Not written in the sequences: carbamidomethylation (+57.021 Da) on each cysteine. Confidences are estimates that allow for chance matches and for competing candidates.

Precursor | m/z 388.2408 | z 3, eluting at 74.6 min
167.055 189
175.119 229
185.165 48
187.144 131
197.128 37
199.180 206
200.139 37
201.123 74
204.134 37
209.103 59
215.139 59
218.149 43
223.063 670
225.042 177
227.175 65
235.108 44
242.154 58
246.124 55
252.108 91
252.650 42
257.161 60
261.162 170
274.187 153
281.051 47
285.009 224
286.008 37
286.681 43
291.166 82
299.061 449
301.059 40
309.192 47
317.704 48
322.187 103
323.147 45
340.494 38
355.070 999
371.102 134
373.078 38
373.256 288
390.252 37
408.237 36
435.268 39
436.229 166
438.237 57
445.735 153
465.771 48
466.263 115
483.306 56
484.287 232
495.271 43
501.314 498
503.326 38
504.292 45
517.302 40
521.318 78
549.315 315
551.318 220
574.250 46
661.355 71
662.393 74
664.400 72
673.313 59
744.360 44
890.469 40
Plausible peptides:
1) LAHNLLQVVR, 99%
Elemental formula: C52H91N17O13
Monoisotopic mass: 1161.6982 Da
Error: +2.0 ppm
Matched intensity: 29%
Protein: Endonuclease V (nfi, O66824)
Measured neutral mass: 1161.701 Da
Order not fixed by the main ion series: L1-H3
Fragment annotation: 175.119: y1; 257.161: y2-17; 274.187: y2; 322.187: b3; 323.147: int(AHN); 373.256: y3; 408.237: a4; 436.229: b4; 483.306: y4-18; 484.287: y4-17; 501.314: y4; 521.318: a5; 549.315: b5; 662.393: b6

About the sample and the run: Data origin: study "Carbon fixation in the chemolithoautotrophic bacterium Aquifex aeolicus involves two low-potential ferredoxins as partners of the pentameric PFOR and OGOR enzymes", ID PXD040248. The material is from Aquifex aeolicus. Shotgun proteomic profiling of the chemolithoautotrophic hyperthermophile Aquifex aeolicus grown on hydrogen, thiosulfate and CO2, to check which carbon fixation enzymes (reverse TCA cycle, putative Wood-Ljungdahl-like pathway) are produced. These two runs are duplicate total-protein extracts prepared with the S-Trap method; there is no experimental contrast. Sample conditions: strain: VF5; material: cells; medium: SME mineral medium with H2/CO2 and thiosulfate; time: late exponential phase; extract: soluble fraction. The protein sample was treated with trypsin for digestion. Run on Q Exactive, fragmented with HCD.